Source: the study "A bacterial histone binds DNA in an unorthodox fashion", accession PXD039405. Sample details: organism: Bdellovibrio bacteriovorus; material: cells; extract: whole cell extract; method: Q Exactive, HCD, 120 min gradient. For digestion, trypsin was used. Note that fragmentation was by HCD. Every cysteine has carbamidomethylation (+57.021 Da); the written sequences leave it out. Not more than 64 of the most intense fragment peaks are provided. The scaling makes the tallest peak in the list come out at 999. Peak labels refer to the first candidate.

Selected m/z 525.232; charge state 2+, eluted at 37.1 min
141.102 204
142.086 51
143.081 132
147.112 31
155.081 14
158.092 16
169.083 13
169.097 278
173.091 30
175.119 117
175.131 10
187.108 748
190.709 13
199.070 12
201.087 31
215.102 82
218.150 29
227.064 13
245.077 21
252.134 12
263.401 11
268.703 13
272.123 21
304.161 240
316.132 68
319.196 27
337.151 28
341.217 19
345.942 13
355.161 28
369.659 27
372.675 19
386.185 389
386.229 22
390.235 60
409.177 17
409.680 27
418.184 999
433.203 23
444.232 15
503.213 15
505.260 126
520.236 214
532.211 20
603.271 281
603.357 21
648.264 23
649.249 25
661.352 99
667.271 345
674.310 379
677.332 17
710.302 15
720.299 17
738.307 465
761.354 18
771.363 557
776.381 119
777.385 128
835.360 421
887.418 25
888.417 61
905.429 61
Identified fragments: [(418.18, "y7++"), (187.11, "a2"), (771.36, "y7-CH4SO"), (738.31, "y6"), (835.36, "y7"), (386.19, "y7-CH4SO++"), (674.31, "y6-CH4SO"), (667.27, "y5"), (603.27, "y5-CH4SO"), (169.10, "internal PA"), (304.16, "y2"), (520.24, "y4"), (141.10, "internal PA-CO"), (175.12, "y1"), (215.10, "b2"), (316.13, "internal PAM[Oxidation]"), (369.66, "y6++"), (433.20, "y3"), (720.30, "y6-H2O"), (409.18, "y7-H2O++"), (158.09, "y1-NH3"), (503.21, "y4-NH3")]
Top hit: DVPAM[Oxidation]SEER (prob. 99%)
Formula: C41H68N12O18S
Calculated mass: 1048.4495 Da
Backbone bonds with an ion: 7 of 8
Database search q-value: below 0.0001
Protein's organism: Bdellovibrio bacteriovorus
Observed mass: 1048.449 Da
Residues whose order the peaks leave open: D1-V2